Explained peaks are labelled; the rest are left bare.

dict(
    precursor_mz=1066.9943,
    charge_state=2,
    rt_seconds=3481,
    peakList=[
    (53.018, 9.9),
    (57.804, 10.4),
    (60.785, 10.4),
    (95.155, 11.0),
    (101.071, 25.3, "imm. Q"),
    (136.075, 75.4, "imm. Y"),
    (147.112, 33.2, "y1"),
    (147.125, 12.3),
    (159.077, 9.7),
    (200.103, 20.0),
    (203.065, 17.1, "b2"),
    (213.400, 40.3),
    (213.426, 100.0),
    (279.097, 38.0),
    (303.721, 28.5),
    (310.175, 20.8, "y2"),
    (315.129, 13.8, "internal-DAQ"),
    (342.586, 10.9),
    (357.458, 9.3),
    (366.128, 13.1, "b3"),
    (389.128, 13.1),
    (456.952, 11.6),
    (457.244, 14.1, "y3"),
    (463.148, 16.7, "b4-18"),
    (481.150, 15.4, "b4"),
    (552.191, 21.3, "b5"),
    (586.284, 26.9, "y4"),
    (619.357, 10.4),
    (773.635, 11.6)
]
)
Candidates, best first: {"SDYDAQLQAAQEQVEFYK": "90%"}
Theoretical neutral mass: 2131.9698 Da
Precursor mass error: +2.0 ppm
Backbone bonds with an ion: 8 of 17
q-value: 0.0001
Precursor neutral mass: 2131.974 Da
Residues the ladder does not order: S1-D2, Q6-V14

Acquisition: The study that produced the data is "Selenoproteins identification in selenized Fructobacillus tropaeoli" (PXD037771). This sample is of Fructobacillus tropaeoli origin. Conditions of this sample: strain: CRL 2034; material: cell-free extract; medium: MRSf; time: 24 h growth; extract: size-exclusion chromatography selenium peak fraction, trypsin digest. Cleaved with trypsin. Instrument used: Q Exactive HF. Fragmentation used: HCD.